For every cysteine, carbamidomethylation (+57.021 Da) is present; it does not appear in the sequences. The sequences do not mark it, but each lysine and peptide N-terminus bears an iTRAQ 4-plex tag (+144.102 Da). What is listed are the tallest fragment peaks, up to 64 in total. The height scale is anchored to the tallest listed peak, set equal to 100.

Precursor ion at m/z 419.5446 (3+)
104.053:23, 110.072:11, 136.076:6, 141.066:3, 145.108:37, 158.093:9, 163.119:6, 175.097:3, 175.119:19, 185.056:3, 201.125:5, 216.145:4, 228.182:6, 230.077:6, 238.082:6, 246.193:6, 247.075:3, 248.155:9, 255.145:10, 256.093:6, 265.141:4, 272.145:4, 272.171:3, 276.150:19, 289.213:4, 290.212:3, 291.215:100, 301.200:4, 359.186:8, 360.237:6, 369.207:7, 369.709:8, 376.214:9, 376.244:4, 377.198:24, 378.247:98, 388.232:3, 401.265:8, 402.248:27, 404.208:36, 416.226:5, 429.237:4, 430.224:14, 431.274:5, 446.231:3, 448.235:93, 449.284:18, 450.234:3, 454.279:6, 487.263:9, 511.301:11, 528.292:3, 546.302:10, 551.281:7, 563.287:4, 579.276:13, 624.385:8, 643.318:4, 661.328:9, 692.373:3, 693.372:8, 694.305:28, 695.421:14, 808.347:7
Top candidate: MTAMDNASK (prob. 99%)
Calculated mass: 1255.6144 Da
Precursor error: -2.0 ppm
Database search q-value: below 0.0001
Protein: ATP synthase F(1) complex subunit gamma, mitochondrial (Atp5f1c, Q91VR2)
Measured neutral mass: 1255.612 Da
Order not shown by the fragments: none
Fragment matches:
- 291.215: y1
- 378.247: y2
- 448.235: b3
- 145.108: intact tag
- 694.305: b5
- 377.198: b2
- 104.053: M immonium
- 276.150: b1
- 449.284: y3
- 430.224: b3-H2O
- 579.276: b4
- 546.302: y4-NH3
- 661.328: y5-NH3
- 248.155: a1
- 359.186: b2-H2O
- 551.281: a4
- 808.347: b6
- 360.237: y2-H2O
- 230.077: int. DN
- 431.274: y3-H2O
- 247.075: int. MD

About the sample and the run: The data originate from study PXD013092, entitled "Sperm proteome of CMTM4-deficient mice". The sample derives from Mus musculus. Recorded for this sample: material: sperm; itraq mix: Cmtm4 knockout and wild type. Protein cleavage by trypsin. Data were collected on Q Exactive.